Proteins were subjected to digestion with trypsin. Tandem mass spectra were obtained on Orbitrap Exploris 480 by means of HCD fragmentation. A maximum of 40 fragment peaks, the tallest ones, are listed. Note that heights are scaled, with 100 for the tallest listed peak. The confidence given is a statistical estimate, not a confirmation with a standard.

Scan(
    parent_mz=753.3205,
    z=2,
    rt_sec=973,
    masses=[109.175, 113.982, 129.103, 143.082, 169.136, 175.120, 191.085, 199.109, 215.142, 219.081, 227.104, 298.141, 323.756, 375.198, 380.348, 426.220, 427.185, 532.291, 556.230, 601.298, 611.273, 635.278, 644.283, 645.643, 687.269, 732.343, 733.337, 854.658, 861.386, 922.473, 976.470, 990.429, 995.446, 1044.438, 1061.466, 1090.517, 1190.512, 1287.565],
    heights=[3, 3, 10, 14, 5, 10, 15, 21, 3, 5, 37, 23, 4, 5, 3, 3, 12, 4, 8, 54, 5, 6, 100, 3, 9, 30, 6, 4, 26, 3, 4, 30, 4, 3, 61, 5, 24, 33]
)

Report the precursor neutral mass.
A neutral mass of 1504.626 Da follows from (m/z − 1.00728) × 2.

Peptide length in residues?
It has 13 residues.

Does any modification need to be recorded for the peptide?
None to report.

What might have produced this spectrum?
SMPEAEEMPEAER
Confidence in the match: high

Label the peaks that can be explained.
175.120 → y1
191.085 → a2
199.109 → int(PE-CO)
219.081 → b2
227.104 → int(PE)
298.141 → int(PEA)
375.198 → y3
427.185 → int(PEAE)
556.230 → int(PEAEE)
601.298 → y5
635.278 → y11-H2O++
644.283 → y11++
687.269 → int(PEAEEM)
732.343 → y6
861.386 → y7
990.429 → y8
1044.438 → y9-NH3
1061.466 → y9
1190.512 → y10
1287.565 → y11